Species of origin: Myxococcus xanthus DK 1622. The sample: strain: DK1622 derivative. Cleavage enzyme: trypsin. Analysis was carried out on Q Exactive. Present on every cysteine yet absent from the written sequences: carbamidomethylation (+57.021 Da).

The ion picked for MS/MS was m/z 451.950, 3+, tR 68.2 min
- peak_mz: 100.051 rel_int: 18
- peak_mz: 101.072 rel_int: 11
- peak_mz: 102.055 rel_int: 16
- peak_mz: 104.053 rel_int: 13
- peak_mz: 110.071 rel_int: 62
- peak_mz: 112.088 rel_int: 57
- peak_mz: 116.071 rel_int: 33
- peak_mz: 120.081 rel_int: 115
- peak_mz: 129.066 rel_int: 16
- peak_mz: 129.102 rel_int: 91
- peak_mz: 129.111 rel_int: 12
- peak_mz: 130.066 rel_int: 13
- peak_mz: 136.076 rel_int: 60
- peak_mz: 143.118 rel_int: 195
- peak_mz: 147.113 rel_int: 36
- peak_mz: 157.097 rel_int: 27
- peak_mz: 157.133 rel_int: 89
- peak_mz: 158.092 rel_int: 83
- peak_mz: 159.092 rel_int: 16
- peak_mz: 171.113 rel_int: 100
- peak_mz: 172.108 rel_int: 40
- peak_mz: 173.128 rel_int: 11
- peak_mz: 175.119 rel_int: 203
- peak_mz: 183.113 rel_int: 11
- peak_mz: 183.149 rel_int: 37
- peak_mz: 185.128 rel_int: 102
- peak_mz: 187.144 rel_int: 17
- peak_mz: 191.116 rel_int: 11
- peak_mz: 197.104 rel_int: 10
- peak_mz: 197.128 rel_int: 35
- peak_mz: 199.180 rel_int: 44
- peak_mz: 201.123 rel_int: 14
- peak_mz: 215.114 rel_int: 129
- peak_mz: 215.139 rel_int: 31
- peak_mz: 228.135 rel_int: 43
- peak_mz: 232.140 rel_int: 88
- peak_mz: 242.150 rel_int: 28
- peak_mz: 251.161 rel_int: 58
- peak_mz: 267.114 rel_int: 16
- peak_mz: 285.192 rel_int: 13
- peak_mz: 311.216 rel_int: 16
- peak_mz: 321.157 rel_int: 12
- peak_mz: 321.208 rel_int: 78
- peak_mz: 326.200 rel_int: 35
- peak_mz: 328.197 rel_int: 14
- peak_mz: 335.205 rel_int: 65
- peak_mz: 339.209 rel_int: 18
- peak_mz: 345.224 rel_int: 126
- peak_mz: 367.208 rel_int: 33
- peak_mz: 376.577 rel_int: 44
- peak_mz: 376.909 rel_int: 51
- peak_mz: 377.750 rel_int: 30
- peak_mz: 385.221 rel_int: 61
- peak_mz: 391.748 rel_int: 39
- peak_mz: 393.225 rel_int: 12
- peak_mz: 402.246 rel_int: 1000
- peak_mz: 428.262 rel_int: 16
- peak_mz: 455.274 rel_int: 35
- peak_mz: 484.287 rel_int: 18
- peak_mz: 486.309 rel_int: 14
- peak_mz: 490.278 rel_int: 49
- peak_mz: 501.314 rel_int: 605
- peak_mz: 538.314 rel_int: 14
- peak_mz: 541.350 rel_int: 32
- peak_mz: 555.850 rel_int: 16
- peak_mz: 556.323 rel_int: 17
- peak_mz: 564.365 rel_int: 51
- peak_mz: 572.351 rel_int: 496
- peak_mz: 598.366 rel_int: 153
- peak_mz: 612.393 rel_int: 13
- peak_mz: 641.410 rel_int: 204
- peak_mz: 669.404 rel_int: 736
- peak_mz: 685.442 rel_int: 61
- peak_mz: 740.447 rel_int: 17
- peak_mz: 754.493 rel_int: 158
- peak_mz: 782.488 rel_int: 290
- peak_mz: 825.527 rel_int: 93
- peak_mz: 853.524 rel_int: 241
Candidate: GRITIGALAVGLGR - almost certain
Modified residues: none; Calculated mass: 1352.8252 Da; Explained intensity: 85%; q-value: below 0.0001
Fragment matches: 101.072 internal GA-CO | 112.088 imm(R-NH3) | 129.066 internal GA | 129.102 internal VG-CO | 143.118 internal IG-CO | 157.097 internal VG | 157.133 internal AL-CO | 158.092 y1-NH3 | 171.113 internal IG | 175.119 y1 | 185.128 internal AL | 187.144 internal IT-CO | 197.104 b2-NH3 | 197.128 internal IT-H2O | 215.114 y2-NH3 | 215.139 internal IT | 228.135 internal AVG | 232.140 y2 | 242.150 internal IGA | 251.161 y5 2+ | 326.200 b7-H2O 2+ | 328.197 y3-NH3 | 335.205 b7 2+ | 345.224 y3 | 385.221 y4-NH3 | 391.748 b8 2+ | 402.246 y4 | 428.262 b4 | 455.274 y10-NH3 2+ | 484.287 y5-NH3 | 501.314 y5 | 541.350 b5 | 572.351 y6 | 598.366 b6 | 641.410 a7 | 669.404 b7 | 685.442 y7 | 754.493 a8 | 782.488 b8 | 825.527 a9 | 853.524 b9